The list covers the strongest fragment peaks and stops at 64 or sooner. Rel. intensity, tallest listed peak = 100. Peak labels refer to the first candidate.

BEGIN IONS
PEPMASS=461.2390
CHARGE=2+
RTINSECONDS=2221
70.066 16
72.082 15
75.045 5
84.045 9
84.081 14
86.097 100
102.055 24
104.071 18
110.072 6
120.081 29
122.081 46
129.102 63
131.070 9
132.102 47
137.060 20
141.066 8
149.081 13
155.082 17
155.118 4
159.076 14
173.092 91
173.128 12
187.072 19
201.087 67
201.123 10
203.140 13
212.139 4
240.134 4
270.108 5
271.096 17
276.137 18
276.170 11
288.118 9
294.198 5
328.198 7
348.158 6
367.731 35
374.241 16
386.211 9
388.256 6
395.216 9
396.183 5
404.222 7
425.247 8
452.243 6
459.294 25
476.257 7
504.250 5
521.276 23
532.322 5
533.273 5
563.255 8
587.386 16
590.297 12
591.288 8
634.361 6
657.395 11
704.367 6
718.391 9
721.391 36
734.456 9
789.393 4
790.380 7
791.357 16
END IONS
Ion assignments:
132.102 y1
374.241 y3
521.276 y4
634.361 y5
721.391 y6
201.087 b2
288.118 b3
790.380 b7
504.250 y4-NH3
657.395 y6-CH4SO
704.367 y6-NH3
270.108 b3-H2O
173.092 a2
348.158 SIM[+15.9949] internal
476.257 SIM[+15.9949]K internal
84.045 immonium E-H2O
84.081 immonium K-NH3
86.097 immonium L/I
102.055 immonium E
Best match: AESIM[+15.9949]KNL
Certainty: very strong
Elemental formula: C38H68N10O14S
Calculated mass: 920.4637 Da
Mass error: -0.3 ppm
Cleavages seen: 5 of 7
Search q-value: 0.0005
Neutral mass: 920.463 Da
Order not fixed by the main ion series: A1-E2, K6-N7
Probably mixed in: ADFKAGKAL (2+), giving b2 187.072, y2 203.140, y4 388.256, y5 459.294, b5 533.273, y6 587.386, b6 590.297, b7 718.391, y7 734.456

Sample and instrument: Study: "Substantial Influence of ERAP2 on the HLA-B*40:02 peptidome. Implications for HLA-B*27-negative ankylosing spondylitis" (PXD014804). Origin (species): Homo sapiens. Experimental condition: strain: HMy2.C1R transfected with HLA-B*40:02; material: B lymphoblastoid cells; extract: HLA class I-bound peptides (W6/32 immunoaffinity, acid elution). The peptides were not produced by a protease digestion step. Measured on Q Exactive (HCD).